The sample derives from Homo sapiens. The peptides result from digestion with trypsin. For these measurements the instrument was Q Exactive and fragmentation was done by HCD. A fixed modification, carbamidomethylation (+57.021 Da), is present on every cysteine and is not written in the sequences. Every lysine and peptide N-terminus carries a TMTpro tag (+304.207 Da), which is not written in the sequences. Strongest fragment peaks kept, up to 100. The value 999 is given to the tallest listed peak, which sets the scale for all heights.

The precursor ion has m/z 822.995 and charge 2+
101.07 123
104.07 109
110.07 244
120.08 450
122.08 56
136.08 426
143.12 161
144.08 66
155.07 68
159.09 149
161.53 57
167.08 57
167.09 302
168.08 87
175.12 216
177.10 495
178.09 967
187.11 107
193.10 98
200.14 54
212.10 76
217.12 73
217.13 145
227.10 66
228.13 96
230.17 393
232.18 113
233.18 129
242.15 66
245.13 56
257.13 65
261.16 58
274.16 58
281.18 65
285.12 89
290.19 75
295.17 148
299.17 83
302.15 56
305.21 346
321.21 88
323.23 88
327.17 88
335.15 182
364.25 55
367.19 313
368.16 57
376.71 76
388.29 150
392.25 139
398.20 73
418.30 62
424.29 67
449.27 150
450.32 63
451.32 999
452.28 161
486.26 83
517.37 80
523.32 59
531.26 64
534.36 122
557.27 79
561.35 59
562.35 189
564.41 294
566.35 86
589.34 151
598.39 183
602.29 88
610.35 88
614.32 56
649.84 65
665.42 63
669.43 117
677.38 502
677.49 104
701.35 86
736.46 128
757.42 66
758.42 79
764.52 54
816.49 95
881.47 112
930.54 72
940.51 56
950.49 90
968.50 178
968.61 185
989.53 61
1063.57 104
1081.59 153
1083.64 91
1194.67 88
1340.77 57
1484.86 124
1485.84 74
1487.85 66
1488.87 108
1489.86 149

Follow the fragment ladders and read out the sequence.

The precursor's neutral mass is 1643.975 Da, given m/z 822.995 and charge 2+.

y series | from C-terminus | start H2O + H+ (19.018):
y1 451.32: +432.30 = K(+304.21)
y2 564.41: +113.09 = L/I
y3 677.49: +113.08 = L/I
y4 764.52: +87.03 = S
y6 968.61: +204.09 = possibly F + G (order not shown)
y7 1083.64: +115.03 = D
Subtract the last y ion from the whole peptide (MH+): 561.34 = possibly A + W, or R + T, after taking off the terminal +304.21 (order not shown)

b ladder from the N-terminus, baseline proton = 1.007:
b1 392.25: +391.24 = S with the terminal +304.21
b2 449.27: +57.02 = G
b3 562.35: +113.08 = L/I
b4 677.38: +115.03 = D
b6 881.47: +204.09 = possibly F + G (order not shown)
b7 968.50: +87.03 = S
b8 1081.59: +113.09 = L/I
b9 1194.67: +113.08 = L/I
Last b ion to whole peptide (MH+, less water): 432.30 = K(+304.21)

These steps get as far as SGLD<204.09>SLLK, leaving the gaps open. Read L as L or I.

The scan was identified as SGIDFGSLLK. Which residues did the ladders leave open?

204.09 = FG (calculated 204.090)
The whole peptide comes to 1643.974 Da, against 1643.975 measured.

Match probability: 0.99
Fragment matches: 451.32 (y1), 564.41 (y2), 677.49 (y3), 764.52 (y4), 968.61 (y6), 1083.64 (y7), 392.25 (b1), 449.27 (b2), 562.35 (b3), 677.38 (b4), 881.47 (b6), 968.50 (b7), 1081.59 (b8), 1194.67 (b9), 950.49 (b7-H2O), 1063.57 (b8-H2O), 364.25 (a1), 534.36 (a3), 940.51 (a7), 120.08 (imm F), 305.21 (whole tag)